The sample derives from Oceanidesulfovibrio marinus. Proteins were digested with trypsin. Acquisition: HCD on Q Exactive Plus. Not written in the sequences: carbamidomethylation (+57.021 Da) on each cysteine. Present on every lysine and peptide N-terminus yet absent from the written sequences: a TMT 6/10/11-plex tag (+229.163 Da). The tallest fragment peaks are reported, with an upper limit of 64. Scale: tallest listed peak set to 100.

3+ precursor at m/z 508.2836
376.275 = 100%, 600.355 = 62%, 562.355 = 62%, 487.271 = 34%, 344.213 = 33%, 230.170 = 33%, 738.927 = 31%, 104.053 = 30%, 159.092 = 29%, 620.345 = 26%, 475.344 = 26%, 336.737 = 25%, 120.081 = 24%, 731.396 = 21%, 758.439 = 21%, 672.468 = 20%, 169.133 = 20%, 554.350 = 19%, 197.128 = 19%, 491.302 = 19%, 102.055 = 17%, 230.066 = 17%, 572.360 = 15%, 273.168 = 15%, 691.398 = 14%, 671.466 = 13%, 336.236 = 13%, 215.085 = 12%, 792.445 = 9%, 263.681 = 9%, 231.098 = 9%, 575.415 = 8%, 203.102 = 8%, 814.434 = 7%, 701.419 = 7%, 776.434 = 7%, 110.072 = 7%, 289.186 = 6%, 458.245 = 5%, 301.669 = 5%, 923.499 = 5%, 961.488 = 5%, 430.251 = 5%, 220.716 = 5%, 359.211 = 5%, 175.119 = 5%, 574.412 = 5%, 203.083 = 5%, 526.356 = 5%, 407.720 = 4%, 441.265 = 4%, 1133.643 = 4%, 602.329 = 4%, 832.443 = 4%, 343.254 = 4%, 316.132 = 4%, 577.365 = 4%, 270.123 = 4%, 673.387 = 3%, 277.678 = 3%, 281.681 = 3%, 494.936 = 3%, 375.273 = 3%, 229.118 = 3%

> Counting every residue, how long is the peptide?
Length: 9 residues.

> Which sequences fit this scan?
{"EAGIMTEWK": 0.99}

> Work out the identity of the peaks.
y1 +K 376.275
y2 +W 562.355
y2(2+) 281.681
y3 +E 691.398
y4 +T 792.445
b1 +E 359.211
b2 +A 430.251
b3 +G 487.271
b4 +I 600.355
b5 +M 731.396
b6 +T 832.443
b7 +E 961.488
y2-17(2+) 273.168
y3-18 673.387
b6-18 814.434
a4 572.360
internal TE-28 203.102
internal TE 231.098
immonium E 102.055
immonium M 104.053
immonium W 159.092
intact tag 230.170